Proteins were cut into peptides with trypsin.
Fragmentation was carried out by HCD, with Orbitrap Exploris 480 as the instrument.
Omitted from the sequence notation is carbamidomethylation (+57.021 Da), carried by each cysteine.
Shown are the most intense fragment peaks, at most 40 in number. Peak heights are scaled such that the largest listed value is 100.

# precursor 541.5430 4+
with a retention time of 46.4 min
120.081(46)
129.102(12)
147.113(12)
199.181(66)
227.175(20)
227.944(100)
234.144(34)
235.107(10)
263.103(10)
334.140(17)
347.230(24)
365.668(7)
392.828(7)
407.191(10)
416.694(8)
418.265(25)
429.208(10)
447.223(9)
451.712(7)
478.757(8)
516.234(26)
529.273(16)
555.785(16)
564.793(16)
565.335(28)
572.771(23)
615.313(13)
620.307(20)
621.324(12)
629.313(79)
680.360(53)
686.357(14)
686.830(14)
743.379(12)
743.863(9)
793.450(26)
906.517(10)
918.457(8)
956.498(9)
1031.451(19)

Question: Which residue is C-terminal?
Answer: Lysine (K).

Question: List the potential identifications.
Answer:
1. LLTDYRGHTAEILDFALSK: 99%

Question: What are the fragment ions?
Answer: y1+ (147.11); y2+ (234.14); y3+ (347.23); y4+ (418.27); y5+ (565.34); y6+ (680.36); y7+ (793.45); y8+ (906.52); y16++ (918.46); b2+ (227.18); b8+ (956.50); b9++ (529.27); b10++ (564.79); b11++ (629.31); y1-H2O+ (129.10); b10-H2O++ (555.79); b11-H2O++ (620.31); a2+ (199.18); DF-CO internal (235.11); DF internal (263.10); DFA internal (334.14); LDFA internal (447.22); imm. F (120.08)

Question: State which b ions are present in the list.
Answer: b2, b8, b9, b10 and b11.

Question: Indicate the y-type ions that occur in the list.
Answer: y1, y2, y3, y4, y5, y6, y7, y8 and y16.

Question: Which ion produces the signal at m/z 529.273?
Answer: The signal at m/z 529.273 corresponds to b9++, namely the first 9 residues (LLTDYRGHT), charge 2+.

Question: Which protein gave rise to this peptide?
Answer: Angio-associated migratory cell protein (Aamp, J3QN89, Mus musculus), residues 394 to 412; it is shared, with other genes numbering 1.